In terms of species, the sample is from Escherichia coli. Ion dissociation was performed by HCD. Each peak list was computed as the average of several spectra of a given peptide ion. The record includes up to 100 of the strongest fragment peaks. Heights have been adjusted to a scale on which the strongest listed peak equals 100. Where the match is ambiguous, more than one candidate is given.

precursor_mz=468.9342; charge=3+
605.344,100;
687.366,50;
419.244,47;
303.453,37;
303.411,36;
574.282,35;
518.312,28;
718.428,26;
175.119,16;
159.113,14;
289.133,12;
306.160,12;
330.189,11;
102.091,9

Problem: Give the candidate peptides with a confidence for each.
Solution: TGKTDALLSVIMR, probability 0.99

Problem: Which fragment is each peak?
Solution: 605.344 y5 | 687.366 b7 | 419.244 y3 | 574.282 b6 | 518.312 y4 | 718.428 y6 | 175.119 y1 | 289.133 y2-17 | 306.160 y2

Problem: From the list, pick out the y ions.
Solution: y1, y2, y3, y4, y5 and y6.

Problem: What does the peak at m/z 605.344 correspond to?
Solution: At m/z 605.344 the ion is y5, which denotes the last 5 residues (SVIMR), charge 1+.

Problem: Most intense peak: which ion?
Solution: At m/z 605.344 the ion is y5, which denotes the last 5 residues (SVIMR), charge 1+.

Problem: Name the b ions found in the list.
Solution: b6 and b7.